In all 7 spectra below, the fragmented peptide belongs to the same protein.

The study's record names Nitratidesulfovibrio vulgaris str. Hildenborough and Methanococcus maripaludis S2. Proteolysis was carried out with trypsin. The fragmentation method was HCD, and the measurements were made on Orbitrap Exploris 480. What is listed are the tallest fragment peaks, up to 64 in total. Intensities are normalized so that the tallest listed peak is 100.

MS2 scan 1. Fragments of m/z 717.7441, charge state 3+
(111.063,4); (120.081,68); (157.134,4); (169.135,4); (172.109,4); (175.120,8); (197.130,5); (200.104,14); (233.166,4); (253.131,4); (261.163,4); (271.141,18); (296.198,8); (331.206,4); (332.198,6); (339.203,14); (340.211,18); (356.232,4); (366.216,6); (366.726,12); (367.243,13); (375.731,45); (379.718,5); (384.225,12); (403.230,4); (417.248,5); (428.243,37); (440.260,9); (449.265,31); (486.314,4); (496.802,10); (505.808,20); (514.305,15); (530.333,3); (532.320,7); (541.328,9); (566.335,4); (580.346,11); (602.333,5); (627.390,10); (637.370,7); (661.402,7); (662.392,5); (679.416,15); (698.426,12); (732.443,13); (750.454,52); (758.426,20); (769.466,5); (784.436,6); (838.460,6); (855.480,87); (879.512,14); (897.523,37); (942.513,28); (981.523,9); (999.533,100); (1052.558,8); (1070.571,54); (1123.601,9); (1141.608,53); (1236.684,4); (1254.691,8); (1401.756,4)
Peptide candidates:
1. QAAIPVVAFIAAGSPPMILER - 0.99
What each peak is:
immonium F 120.081
int PV-CO 169.135
a(2) 172.109
y(1) 175.120
int PV 197.130
b(2) 200.104
int FI-CO 233.166
b(3)-H2O 253.131
int FI 261.163
b(3) 271.141
int PVV 296.198
int AFI 332.198
a(4) 356.232
b(4)-H2O 366.216
y(6)^2 379.718
b(4) 384.225
y(3) 417.248
y(7)^2 428.243
int PVVAF 514.305
y(4) 530.333
b(6) 580.346
int PVVAFI 627.390
b(7)-H2O 661.402
b(7)-NH3 662.392
b(7) 679.416
b(8)-H2O 732.443
b(8) 750.454
y(6) 758.426
y(7)-NH3 838.460
y(7) 855.480
b(9)-H2O 879.512
b(9) 897.523
y(8) 942.513
y(9)-H2O 981.523
y(9) 999.533
y(10)-H2O 1052.558
y(10) 1070.571
y(11)-H2O 1123.601
y(11) 1141.608
y(12)-H2O 1236.684
y(12) 1254.691
y(13) 1401.756

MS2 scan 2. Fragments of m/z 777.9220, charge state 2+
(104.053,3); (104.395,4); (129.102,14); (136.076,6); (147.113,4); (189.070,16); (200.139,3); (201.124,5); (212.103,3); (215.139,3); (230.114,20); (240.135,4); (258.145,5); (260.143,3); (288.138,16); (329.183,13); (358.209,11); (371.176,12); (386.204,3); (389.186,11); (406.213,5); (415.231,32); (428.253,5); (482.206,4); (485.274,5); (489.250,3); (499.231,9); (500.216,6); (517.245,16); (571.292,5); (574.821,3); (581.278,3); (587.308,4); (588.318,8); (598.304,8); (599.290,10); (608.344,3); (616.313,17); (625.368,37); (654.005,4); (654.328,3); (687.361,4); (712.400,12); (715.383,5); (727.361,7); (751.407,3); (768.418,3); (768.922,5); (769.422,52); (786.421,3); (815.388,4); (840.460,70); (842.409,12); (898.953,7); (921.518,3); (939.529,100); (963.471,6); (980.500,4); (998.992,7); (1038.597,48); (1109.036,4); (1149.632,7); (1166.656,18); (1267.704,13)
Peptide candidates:
1. MGVTQVVAGSPIGPNK - 0.99
What each peak is:
immonium M 104.053
y(1)-H2O 129.102
y(1) 147.113
b(2) 189.070
int VT 201.124
int PN 212.103
int TQ 230.114
int GVT-H2O 240.135
int GVT 258.145
a(3) 260.143
b(3) 288.138
int VTQ 329.183
y(3) 358.209
b(4)-H2O 371.176
int GVTQ 386.204
b(4) 389.186
y(4) 415.231
int VTQV 428.253
a(5) 489.250
b(5)-H2O 499.231
b(5)-NH3 500.216
b(5) 517.245
y(12)-H2O^2 574.821
a(6) 588.318
b(6)-H2O 598.304
b(6)-NH3 599.290
y(6)-NH3 608.344
b(6) 616.313
y(6) 625.368
y(7) 712.400
b(7) 715.383
y(8)-H2O 751.407
precursor-H2O^2 768.922
y(8) 769.422
b(8) 786.421
y(9) 840.460
y(10)-H2O 921.518
y(10) 939.529
y(11) 1038.597
y(12)-NH3 1149.632
y(12) 1166.656
y(13) 1267.704

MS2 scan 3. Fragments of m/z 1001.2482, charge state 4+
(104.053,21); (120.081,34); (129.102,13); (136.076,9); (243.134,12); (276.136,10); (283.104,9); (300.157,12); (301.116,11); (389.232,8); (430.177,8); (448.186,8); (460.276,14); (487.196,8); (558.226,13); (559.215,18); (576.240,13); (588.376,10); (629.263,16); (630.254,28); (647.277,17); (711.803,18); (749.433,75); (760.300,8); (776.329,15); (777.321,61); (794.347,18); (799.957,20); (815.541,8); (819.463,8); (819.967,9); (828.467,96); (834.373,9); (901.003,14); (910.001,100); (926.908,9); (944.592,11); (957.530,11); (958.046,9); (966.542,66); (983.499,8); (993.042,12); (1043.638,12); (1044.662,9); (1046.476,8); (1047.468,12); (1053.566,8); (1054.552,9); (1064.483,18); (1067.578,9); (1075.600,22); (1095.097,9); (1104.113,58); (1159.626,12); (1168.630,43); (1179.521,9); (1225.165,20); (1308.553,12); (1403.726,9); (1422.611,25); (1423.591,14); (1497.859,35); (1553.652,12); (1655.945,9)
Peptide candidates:
1. EGNFGAAFGNVDENMLEGFALYGTPEEVVEKVKALEK - 0.99
What each peak is:
immonium M 104.053
immonium F 120.081
y(1)-H2O 129.102
immonium Y 136.076
int LE 243.134
int FGA 276.136
b(3)-H2O 283.104
int LEG 300.157
b(3) 301.116
y(3) 389.232
b(4)-H2O 430.177
b(4) 448.186
y(4) 460.276
b(5)-H2O 487.196
b(6)-H2O 558.226
b(6)-NH3 559.215
b(6) 576.240
y(5) 588.376
b(7)-H2O 629.263
b(7)-NH3 630.254
b(7) 647.277
y(13)^2 749.433
b(8)-H2O 776.329
b(8)-NH3 777.321
b(8) 794.347
y(14)^2 799.957
y(7) 815.541
y(15)-H2O^2 819.463
y(15)-NH3^2 819.967
y(15)^2 828.467
y(16)-H2O^2 901.003
y(16)^2 910.001
y(8) 944.592
y(17)-H2O^2 957.530
y(17)^2 966.542
y(18)-H2O^2 993.042
y(9) 1043.638
b(11)-H2O 1046.476
b(11)-NH3 1047.468
b(11) 1064.483
y(19)^2 1075.600
y(20)-H2O^2 1095.097
y(20)^2 1104.113
y(21)-H2O^2 1159.626
y(21)^2 1168.630
b(12) 1179.521
y(22)^2 1225.165
b(13) 1308.553
y(25)-NH3^2 1403.726
b(14) 1422.611
y(13) 1497.859
b(15) 1553.652
y(15) 1655.945

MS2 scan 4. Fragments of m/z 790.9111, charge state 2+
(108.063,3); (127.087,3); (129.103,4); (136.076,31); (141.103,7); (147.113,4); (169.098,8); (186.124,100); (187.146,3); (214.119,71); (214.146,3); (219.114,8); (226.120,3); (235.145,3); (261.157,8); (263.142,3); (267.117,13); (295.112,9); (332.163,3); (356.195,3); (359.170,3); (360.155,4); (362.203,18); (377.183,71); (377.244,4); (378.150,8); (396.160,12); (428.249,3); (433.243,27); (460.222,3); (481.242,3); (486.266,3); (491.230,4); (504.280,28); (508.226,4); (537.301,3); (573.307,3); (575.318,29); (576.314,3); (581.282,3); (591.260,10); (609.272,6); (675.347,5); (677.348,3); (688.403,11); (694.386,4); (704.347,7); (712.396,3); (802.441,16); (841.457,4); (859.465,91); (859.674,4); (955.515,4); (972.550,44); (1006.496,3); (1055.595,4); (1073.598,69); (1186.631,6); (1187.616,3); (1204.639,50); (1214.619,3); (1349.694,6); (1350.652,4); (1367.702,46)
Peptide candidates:
1. NVYMTLGNLAAATNK - 0.99
What each peak is:
y(1)-H2O 129.103
immonium Y 136.076
y(1) 147.113
a(2) 186.124
b(2) 214.119
int VY-CO 235.145
y(2) 261.157
int VY 263.142
int YM-CO 267.117
int YM 295.112
int GNLA 356.195
b(3)-H2O 359.170
b(3)-NH3 360.155
y(3) 362.203
b(3) 377.183
int YMT-H2O 378.150
int YMT 396.160
y(4) 433.243
y(5)-H2O 486.266
y(5) 504.280
b(4) 508.226
y(11)^2 537.301
y(6) 575.318
b(5)-H2O 591.260
b(5) 609.272
y(13)-H2O^2 675.347
y(7) 688.403
b(6)-H2O 704.347
y(8) 802.441
y(9)-H2O 841.457
y(9) 859.465
y(10)-NH3 955.515
y(10) 972.550
b(9) 1006.496
y(11)-H2O 1055.595
y(11) 1073.598
y(12)-H2O 1186.631
y(12)-NH3 1187.616
y(12) 1204.639
y(13)-H2O 1349.694
y(13) 1367.702

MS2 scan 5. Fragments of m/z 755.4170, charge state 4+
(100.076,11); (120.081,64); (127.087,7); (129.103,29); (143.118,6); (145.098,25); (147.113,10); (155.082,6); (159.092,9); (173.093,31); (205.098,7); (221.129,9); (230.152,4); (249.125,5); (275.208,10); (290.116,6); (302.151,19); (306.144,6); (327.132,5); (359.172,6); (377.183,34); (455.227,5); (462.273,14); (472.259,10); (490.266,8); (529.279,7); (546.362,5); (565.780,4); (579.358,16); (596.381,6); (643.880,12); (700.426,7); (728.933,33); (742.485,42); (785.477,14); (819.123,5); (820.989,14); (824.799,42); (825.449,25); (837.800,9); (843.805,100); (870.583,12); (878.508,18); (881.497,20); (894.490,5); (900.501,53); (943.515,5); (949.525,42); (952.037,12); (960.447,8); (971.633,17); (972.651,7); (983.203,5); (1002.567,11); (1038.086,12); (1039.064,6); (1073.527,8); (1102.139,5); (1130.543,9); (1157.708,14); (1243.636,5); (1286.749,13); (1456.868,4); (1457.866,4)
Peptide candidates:
1. ATFGIGPGDKATFDALGIEWTKPVGTIKK - 0.99
What each peak is:
immonium F 120.081
y(1)-H2O 129.103
a(2) 145.098
y(1) 147.113
b(2)-H2O 155.082
immonium W 159.092
b(2) 173.093
int FG 205.098
int TF-CO 221.129
int TK 230.152
int TF 249.125
y(2) 275.208
b(3)-H2O 302.151
int TFG 306.144
int GPGD 327.132
b(4)-H2O 359.172
b(4) 377.183
a(5) 462.273
b(5)-H2O 472.259
b(5) 490.266
b(6)-H2O 529.279
y(5) 546.362
y(10)^2 579.358
int PVGTIK 596.381
y(11)^2 643.880
y(12)^2 700.426
y(13)^2 728.933
y(7) 742.485
y(14)^2 785.477
y(15)^2 820.989
y(23)^3 824.799
y(24)^3 843.805
y(8) 870.583
y(16)^2 878.508
y(25)^3 881.497
y(26)^3 900.501
y(27)^3 949.525
y(17)^2 952.037
y(9) 971.633
y(28)^3 983.203
y(18)^2 1002.567
y(19)^2 1038.086
y(20)^2 1102.139
y(10) 1157.708
y(11) 1286.749
y(13) 1456.868
y(13) iso1 1457.866

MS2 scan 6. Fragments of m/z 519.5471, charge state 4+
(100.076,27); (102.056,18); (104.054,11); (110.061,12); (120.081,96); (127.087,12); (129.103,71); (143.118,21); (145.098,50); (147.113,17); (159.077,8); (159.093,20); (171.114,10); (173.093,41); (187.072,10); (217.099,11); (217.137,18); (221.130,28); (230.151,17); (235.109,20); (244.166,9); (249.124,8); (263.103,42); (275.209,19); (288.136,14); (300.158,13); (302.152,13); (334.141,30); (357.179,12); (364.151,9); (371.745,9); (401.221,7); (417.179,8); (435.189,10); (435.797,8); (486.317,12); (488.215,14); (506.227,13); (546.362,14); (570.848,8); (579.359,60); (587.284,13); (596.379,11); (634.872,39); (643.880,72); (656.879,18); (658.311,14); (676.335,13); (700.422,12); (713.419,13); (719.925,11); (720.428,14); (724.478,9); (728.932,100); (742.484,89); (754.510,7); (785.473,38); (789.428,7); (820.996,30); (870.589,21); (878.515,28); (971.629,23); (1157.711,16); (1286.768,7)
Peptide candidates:
1. ATFDALGIEWTKPVGTIKK - 0.99
What each peak is:
immonium E 102.056
immonium F 120.081
y(1)-H2O 129.103
int LG-CO 143.118
a(2) 145.098
y(1) 147.113
int GT 159.077
immonium W 159.093
int LG 171.114
b(2) 173.093
int DA 187.072
int TF-CO 221.130
int TK 230.151
int FD-CO 235.109
int TF 249.124
int FD 263.103
y(2) 275.209
int WT 288.136
int DAL 300.158
b(3)-H2O 302.152
int FDA 334.141
int DALG 357.179
int TFD 364.151
y(7)^2 371.745
b(4)-H2O 417.179
b(4) 435.189
y(8)^2 435.797
y(9)^2 486.317
b(5)-H2O 488.215
b(5) 506.227
y(5) 546.362
y(10)-NH3^2 570.848
y(10)^2 579.359
int PVGTIK 596.379
y(11)-H2O^2 634.872
y(11)^2 643.880
b(7) 676.335
y(12)^2 700.422
y(13)-H2O^2 719.925
y(13)-NH3^2 720.428
y(7)-H2O 724.478
y(13)^2 728.932
y(7) 742.484
y(14)^2 785.473
b(8) 789.428
y(15)^2 820.996
y(8) 870.589
y(16)^2 878.515
y(9) 971.629
y(10) 1157.711
y(11) 1286.768

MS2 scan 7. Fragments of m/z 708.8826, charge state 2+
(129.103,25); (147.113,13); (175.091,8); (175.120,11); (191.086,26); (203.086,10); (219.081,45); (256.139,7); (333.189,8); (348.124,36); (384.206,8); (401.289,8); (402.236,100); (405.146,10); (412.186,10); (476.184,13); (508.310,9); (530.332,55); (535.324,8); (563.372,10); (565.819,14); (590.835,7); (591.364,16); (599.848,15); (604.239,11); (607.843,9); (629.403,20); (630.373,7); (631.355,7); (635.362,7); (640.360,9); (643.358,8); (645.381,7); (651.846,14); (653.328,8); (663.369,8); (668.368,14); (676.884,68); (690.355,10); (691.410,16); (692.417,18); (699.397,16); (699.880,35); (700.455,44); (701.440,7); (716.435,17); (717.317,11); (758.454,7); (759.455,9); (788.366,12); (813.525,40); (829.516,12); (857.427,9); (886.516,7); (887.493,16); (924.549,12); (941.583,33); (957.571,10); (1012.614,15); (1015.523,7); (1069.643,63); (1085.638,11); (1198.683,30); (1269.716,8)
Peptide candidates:
1. M(+15.99)AEGAQLAVKPSAK - 0.99
What each peak is:
y(1)-H2O 129.103
y(1) 147.113
a(2) 191.086
b(2) 219.081
b(3) 348.124
y(4) 402.236
b(4) 405.146
b(5)-CH4SO 412.186
b(5) 476.184
y(5) 530.332
y(11)^2 535.324
y(12)-H2O^2 590.835
y(12)^2 599.848
b(6) 604.239
y(6) 629.403
y(13)^2 635.362
b(7)-CH4SO 653.328
precursor-CH4SO^2 676.884
precursor-H2O^2 699.880
b(8) 788.366
y(8) 813.525
y(9)-NH3 924.549
y(9) 941.583
y(10) 1012.614
b(10) 1015.523
y(11) 1069.643
y(12) 1198.683
y(13) 1269.716

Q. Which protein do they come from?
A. 5,10-methylenetetrahydromethanopterin reductase (mer, Q6M159, Methanococcus maripaludis).

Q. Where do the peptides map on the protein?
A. NVYMTLGNLAAATNK (41-55), ATFGIGPGDKATFDALGIEWTKPVGTIKK (88-116), ATFDALGIEWTKPVGTIKK (98-116), MAEGAQLAVKPSAK (130-143), QAAIPVVAFIAAGSPPMILER (216-236), EGNFGAAFGNVDENMLEGFALYGTPEEVVEKVKALEK (253-289), MGVTQVVAGSPIGPNK (290-305).

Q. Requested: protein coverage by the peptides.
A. 41%, that is 132 of 320 residues.